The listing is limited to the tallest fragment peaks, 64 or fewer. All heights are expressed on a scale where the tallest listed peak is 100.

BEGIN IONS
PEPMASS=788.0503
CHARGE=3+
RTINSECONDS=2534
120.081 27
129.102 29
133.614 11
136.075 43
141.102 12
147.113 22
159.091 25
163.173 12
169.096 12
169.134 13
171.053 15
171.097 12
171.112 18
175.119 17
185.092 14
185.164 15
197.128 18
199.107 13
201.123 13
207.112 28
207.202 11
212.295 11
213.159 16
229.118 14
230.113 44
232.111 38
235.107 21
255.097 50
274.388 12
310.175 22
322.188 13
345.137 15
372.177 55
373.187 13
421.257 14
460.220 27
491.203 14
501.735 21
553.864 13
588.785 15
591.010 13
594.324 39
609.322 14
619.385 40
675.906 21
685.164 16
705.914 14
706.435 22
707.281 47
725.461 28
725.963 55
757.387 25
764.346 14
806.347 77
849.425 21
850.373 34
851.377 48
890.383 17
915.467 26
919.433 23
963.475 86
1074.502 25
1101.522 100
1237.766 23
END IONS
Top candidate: C(+57.02)VDGFQVITQIGEGTYGQVYK
How sure: fairly high, 90%
Other candidates: none
Mods: carbamidomethylation on C1; Error: -0.9 ppm
Annotation: y(10) (1101.522) | b(7) (806.347) | b(6) (707.281) | immonium Y (136.075) | y(5) (594.324) | a(2) (232.111) | y(1)-H2O (129.102) | immonium F (120.081) | y(6) (757.387) | b(8) (919.433) | y(2) (310.175) | y(1) (147.113)

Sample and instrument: Protease for the digest: trypsin. Mass spectrometer used: Orbitrap Fusion.